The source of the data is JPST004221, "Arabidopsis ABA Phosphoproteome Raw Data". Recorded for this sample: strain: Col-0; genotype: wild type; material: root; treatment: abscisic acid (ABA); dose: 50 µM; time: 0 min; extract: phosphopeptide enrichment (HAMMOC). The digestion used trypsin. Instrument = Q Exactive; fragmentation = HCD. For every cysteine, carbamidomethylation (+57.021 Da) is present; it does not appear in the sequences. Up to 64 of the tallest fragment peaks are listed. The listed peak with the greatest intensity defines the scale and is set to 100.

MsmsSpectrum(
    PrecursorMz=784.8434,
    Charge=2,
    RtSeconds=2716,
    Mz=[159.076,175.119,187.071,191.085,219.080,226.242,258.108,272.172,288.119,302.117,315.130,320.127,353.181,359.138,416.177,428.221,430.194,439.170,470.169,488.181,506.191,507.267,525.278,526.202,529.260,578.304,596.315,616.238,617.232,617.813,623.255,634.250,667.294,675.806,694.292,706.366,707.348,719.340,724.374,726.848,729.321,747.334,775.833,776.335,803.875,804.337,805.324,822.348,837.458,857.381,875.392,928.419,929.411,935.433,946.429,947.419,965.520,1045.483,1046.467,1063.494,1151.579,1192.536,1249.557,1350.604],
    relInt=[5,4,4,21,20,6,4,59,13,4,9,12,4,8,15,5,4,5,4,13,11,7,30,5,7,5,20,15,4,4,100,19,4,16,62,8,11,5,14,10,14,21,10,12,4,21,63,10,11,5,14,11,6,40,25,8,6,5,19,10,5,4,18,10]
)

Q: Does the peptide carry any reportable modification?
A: Yes, namely phosphorylation on S12.

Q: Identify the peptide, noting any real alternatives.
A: SMTGEQIQAPSS[+79.9663]PR - 98%

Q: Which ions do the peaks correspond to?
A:
ion	m/z
y5	623.255
y7-NH3	805.324
y6	694.292
y2	272.172
y8	935.433
y5-H3PO4	525.278
b9	946.429
a2	191.085
b7	747.334
y7-H2O	804.337
y6-H3PO4	596.315
b2	219.080
b6	634.250
y9-NH3	1046.467
y11	1249.557
y12++	675.806
int. TGEQ	416.177
b6-H2O	616.238
b8	875.392
b7-H2O	729.321
y7-H3PO4	724.374
int. TGE	288.119
b5-H2O	488.181
prec-NH3++	776.335
b3	320.127
y8-H3PO4	837.458
b9-H2O	928.419
b5	506.191
prec-H2O++	775.833
y12	1350.604
y7	822.348
y9	1063.494
int. GEQ	315.130
b4-H2O	359.138
b9-NH3	929.411
y9-H3PO4	965.520
b8-H2O	857.381
y9-H2O	1045.483
y4	526.202
int. TG	159.076
y11-H3PO4	1151.579
y3	439.170
y4-H3PO4	428.221
a7	719.340
int. GE	187.071
y10	1192.536
b3-H2O	302.117
y1	175.119
int. EQ	258.108
y12-NH3++	667.294

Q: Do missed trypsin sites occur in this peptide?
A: Count: 0.

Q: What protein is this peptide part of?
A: Cation-chloride cotransporter 1 (CCC1, Q2UVJ5), residues 100 to 113 (shared; other genes: 2).

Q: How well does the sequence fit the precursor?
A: Calculation gives m/z 784.8424, hence an error of +1.3 ppm.

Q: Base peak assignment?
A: Peak at m/z 623.255, assigned y5: the last 5 residues (PSSPR), charge 1+.